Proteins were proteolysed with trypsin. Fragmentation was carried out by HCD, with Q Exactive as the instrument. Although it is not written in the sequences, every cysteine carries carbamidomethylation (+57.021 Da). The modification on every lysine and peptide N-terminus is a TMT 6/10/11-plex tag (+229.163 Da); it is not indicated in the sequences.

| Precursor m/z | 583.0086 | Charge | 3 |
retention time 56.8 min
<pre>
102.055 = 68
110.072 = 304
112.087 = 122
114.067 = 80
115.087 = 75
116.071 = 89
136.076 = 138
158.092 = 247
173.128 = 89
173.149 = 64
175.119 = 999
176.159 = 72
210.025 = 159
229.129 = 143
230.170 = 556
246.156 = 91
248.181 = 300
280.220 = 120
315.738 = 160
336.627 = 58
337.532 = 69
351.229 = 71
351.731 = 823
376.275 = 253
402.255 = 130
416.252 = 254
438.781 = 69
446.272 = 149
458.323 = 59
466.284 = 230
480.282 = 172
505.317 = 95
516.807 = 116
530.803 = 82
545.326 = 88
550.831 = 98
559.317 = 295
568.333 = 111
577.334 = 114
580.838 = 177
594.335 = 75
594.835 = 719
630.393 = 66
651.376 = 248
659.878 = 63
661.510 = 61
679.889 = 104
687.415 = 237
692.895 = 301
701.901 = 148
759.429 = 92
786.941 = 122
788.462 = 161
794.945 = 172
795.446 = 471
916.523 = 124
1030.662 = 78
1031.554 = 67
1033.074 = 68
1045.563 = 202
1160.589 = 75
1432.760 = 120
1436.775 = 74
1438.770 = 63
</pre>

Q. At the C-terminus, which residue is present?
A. Arginine, written R.

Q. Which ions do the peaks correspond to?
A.
175.12,y1 +R
246.16,y2 +A
446.27,y4 +TV
630.39,y6 +AI
687.42,y7 +G
788.46,y8 +T
916.52,y9 +Q
1045.56,y10 +E
1160.59,y11 +D
351.73,b2++ +KD
416.25,b3++ +E
480.28,b4++ +Q
530.80,b5++ +T
559.32,b6++ +G
594.84,b7++ +A
651.38,b8++ +I
701.90,b9++ +T
158.09,y1-NH3
229.13,y2-NH3
692.90,b9-H2O++
577.33,parent-NH3+++
102.06,E immonium
112.09,R-NH3 immonium
230.17,tag ion

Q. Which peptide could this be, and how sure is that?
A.
#1 KDEQTGAITVAR (confidence 99%)

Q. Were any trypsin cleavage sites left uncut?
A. 1 skipped, after K1.

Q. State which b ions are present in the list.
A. b2, b3, b4, b5, b6, b7, b8 and b9.

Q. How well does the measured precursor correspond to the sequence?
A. From the calculated m/z, 583.0087, an error of -0.1 ppm follows.

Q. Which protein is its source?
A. MAGUK p55 subfamily member 7 (Mpp7, Q8BVD5), residues 155 to 166.